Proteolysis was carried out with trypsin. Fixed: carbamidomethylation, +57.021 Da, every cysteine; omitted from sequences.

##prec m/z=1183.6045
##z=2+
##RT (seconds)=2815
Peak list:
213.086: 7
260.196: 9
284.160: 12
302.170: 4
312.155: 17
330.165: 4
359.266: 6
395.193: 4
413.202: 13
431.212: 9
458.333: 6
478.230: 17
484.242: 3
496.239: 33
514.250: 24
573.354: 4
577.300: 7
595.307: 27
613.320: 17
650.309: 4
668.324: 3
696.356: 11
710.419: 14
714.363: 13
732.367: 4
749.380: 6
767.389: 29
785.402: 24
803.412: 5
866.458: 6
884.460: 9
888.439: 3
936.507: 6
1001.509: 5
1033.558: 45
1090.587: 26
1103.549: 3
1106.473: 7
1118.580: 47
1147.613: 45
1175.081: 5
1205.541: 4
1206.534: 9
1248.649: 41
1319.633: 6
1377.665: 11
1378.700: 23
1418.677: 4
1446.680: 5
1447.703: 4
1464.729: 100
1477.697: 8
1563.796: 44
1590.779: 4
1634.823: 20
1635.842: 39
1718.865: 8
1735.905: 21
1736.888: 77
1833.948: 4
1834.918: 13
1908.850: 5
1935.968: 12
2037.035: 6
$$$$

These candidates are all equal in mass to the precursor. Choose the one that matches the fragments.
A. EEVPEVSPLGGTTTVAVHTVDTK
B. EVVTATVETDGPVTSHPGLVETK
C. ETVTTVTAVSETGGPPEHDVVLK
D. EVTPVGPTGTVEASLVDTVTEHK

Chosen: C (ETVTTVTAVSETGGPPEHDVVLK).

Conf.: 99%
Ion assignments: 213.086 [b2-H2O]; 260.196 [y2]; 302.170 [a3]; 312.155 [b3-H2O]; 330.165 [b3]; 359.266 [y3]; 413.202 [b4-H2O]; 431.212 [b4]; 458.333 [y4]; 514.250 [b5-H2O]; 573.354 [y5]; 613.320 [b6-H2O]; 710.419 [y6]; 714.363 [b7-H2O]; 732.367 [b7]; 785.402 [b8-H2O]; 803.412 [b8]; 884.460 [b9-H2O]; 888.439 [b18-H2O(2+)]; 936.507 [y8]; 1033.558 [y9]; 1090.587 [y10]; 1147.613 [y11]; 1175.081 [prec-NH3(2+)]; 1248.649 [y12]; 1447.703 [y14-NH3]; 1464.729 [y14]; 1563.796 [y15]; 1634.823 [y16]; 1718.865 [y17-NH3]; 1735.905 [y17]; 1908.850 [b19]; 1935.968 [y19]; 2037.035 [y20]